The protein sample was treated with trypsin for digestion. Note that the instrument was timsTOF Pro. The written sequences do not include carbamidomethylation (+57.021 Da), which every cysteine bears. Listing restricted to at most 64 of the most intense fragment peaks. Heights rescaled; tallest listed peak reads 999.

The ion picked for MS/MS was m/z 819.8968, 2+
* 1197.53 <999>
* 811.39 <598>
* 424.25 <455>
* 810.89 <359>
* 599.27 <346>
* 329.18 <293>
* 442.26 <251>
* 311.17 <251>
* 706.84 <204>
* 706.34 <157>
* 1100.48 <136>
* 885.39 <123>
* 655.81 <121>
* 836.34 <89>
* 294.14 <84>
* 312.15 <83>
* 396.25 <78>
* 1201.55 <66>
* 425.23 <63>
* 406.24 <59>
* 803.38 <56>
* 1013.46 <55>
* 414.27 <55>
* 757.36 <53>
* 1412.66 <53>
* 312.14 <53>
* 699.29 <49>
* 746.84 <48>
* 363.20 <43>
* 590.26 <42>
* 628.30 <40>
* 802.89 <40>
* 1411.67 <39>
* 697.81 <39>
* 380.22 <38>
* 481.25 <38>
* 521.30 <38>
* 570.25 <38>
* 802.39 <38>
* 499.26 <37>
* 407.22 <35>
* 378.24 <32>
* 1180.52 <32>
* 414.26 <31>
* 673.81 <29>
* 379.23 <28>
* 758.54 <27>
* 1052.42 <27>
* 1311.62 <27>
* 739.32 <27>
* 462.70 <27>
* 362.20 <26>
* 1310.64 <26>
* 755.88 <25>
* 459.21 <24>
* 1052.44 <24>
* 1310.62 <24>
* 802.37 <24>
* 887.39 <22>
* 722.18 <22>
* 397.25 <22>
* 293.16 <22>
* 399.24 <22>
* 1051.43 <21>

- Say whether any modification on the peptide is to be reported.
  No, none.

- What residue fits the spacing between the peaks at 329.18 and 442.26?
  The interval measures 113.08 and matches leucine or isoleucine (L/I), residue mass 113.08.

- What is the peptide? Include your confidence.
  - QVTIPSQEQEHSQK 99%

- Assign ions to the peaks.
  m/z 1197.53: y10
m/z 811.39: precursor-NH3(2+)
m/z 424.25: b4-H2O
m/z 810.89: precursor-H2O(2+)
m/z 599.27: y10(2+)
m/z 329.18: b3
m/z 442.26: b4
m/z 311.17: b3-H2O
m/z 706.84: y12(2+) iso1
m/z 706.34: y12(2+)
m/z 1100.48: y9
m/z 885.39: y7
m/z 655.81: y11(2+)
m/z 312.15: b3-NH3
m/z 425.23: b4-NH3
m/z 1013.46: y8
m/z 414.27: a4
m/z 699.29: PSQEQE internal
m/z 746.84: b13(2+)
m/z 590.26: y10-H2O(2+)
m/z 628.30: y5
m/z 1411.67: y12
m/z 697.81: y12-NH3(2+)
m/z 481.25: y4-H2O
m/z 521.30: b5-H2O
m/z 570.25: PSQEQ internal
m/z 499.26: y4
m/z 1180.52: y10-NH3
m/z 673.81: b12-H2O(2+)
m/z 739.32: y6-NH3
m/z 362.20: y3
m/z 1310.64: y11
m/z 755.88: y13(2+)

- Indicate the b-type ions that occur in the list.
  b3, b4 and b13.